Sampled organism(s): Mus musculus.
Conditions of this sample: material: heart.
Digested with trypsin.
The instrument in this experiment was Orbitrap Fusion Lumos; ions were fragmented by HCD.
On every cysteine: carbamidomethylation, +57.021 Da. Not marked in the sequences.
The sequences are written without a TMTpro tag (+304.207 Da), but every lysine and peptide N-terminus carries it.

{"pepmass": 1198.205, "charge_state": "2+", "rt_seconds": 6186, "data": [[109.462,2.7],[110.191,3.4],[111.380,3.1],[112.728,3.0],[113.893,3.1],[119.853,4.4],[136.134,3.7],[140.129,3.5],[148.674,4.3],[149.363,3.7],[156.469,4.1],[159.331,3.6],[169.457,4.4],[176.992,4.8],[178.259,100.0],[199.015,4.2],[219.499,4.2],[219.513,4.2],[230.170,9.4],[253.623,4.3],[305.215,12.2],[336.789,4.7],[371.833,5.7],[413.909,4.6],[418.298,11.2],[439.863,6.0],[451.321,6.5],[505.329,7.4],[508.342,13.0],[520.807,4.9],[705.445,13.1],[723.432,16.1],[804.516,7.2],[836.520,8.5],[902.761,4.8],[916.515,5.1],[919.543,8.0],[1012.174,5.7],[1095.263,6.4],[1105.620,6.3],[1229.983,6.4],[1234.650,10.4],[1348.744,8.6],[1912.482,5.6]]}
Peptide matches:
* LSTVVDADEIIVLSQGK | near certain, 99%
Modifications: only the fixed ones
Explained intensity: 31%
Cleavages seen: 10 of 16
Protein: Iron-sulfur clusters transporter ABCB7, mitochondrial (Abcb7, Q61102)
Location: 667-683
Taxon: Mus musculus
Precursor neutral mass: 2394.395 Da
Stretches of unproven order: T3-V4, A7-E9, I10-V12, S14-Q15
Identified fragments: y4 (723.43), b4 (705.45), y2 (508.34), tag ion (305.22), b1 (418.30), b9 (1234.65), y5 (836.52), b6 (919.54), b2 (505.33), b5 (804.52), y1 (451.32)